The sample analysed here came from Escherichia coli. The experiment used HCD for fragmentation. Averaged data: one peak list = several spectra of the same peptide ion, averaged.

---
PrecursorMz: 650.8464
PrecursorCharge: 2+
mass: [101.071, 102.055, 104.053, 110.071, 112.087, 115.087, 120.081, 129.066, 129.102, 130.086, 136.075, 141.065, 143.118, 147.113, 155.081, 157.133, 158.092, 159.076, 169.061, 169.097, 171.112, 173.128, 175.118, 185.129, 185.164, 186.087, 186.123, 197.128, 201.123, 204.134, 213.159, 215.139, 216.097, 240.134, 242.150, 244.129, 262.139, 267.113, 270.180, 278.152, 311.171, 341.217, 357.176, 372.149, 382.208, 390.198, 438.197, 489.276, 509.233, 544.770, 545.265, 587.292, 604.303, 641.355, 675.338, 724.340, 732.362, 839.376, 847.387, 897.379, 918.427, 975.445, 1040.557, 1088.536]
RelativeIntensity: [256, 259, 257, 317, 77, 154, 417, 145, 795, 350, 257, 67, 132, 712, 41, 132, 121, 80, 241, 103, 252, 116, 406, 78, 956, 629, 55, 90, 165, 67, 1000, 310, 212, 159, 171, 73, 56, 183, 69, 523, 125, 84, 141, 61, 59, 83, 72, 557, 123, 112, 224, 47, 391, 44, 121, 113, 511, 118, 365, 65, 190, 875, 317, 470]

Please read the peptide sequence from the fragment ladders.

The precursor is at m/z 650.8464, its charge is 2+, and its neutral mass is 1299.678 Da.

From a start of water plus a proton (19.018), the y ions read from the C-terminal end:
y1 175.118: +156.100 = R
y 489.276: +314.158 = a gap consistent with K + W
y 604.303: +115.027 = tentatively D
y 675.338: +71.035 = A
y 732.362: +57.024 = G
y 847.387: +115.025 = D
y 918.427: +71.040 = A
y 975.445: +57.018 = G
y 1088.536: +113.091 = L/I
MH+ - last y ion: 212.15 = a gap consistent with L/I + V

Reading, N- to C-terminus: [gap 212.15]LGADGA[gap 115.027][gap 314.158]R (unresolved stretches are given as masses). Each L may be isoleucine.

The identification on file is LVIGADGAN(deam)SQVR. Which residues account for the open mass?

LV weighs 212.152, for the gap of 212.15.
N(deam) weighs 115.027, for the gap of 115.027.
SQV weighs 314.159, for the gap of 314.158.
The peptide's calculated mass is 1299.678 Da.

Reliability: 99%
Marked peaks: y(1) (175.118), y(4) (489.276), y(5) (604.303), y(6) (675.338), y(7) (732.362), y(8) (847.387), y(9) (918.427), y(10) (975.445), y(11) (1088.536), y(11)++ (544.770), b(2) (213.159), y(1)-NH3 (158.092), a(2) (185.164), int(IGA) (242.150), int(VIG) (270.180), int(VIGA) (341.217), int(IGAD) (357.176), imm(Q) (101.071), imm(R-NH3) (112.087)